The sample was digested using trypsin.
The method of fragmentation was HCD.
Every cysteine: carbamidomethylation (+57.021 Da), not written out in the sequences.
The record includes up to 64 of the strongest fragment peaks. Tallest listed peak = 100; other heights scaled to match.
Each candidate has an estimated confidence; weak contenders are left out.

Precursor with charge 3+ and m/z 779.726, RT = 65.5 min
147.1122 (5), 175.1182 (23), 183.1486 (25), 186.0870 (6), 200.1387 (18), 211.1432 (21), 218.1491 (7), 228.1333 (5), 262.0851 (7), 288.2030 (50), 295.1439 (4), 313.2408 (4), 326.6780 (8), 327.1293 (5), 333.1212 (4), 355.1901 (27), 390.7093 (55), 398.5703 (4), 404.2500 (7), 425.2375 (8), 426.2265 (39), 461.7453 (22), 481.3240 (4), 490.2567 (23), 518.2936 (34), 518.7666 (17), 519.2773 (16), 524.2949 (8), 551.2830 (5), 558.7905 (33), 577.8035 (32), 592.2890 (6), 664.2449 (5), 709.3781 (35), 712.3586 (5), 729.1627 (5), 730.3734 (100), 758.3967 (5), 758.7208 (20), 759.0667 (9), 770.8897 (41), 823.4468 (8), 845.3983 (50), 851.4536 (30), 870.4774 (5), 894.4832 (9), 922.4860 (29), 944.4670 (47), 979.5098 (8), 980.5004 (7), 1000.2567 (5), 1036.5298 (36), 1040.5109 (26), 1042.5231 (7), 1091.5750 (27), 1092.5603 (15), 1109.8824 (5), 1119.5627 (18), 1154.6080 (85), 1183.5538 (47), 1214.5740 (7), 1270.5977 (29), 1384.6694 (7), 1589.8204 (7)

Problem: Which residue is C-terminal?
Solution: It is lysine (K).

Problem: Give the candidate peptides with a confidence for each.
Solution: RGAAPAAGGAAAGGM(+15.99)PLVDPNDSVAK
ID confidence: almost certain, 99%
Runners-up: none close

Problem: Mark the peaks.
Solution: 730.37 y7, 1154.61 y11, 390.71 b10²⁺, 845.40 y8, 944.47 y9, 1183.55 b15, 426.23 b11²⁺, 1036.53 b14, 709.38 b9, 577.80 y11²⁺, 851.45 b11, 922.49 b12, 355.19 b9²⁺, 1040.51 y10-NH3, 183.15 int(PL-CO), 490.26 b13²⁺, 461.75 b12²⁺, 211.14 int(PL), 1119.56 b15-CH4SO, 200.14 y2-H2O, 518.77 b14²⁺, 519.28 y5, 326.68 b8²⁺, 425.24 int(PLVD), 524.29 b6, 979.51 b13, 823.45 a11, 218.15 y2, 404.25 y4, 262.09 int(GGM(+15.99)), 592.29 b15²⁺, 186.09 int(AGG), 758.40 parent-CH4SO³⁺, 327.13 int(DPN), 712.36 y7-H2O, 147.11 y1, 333.12 int(AGGM(+15.99))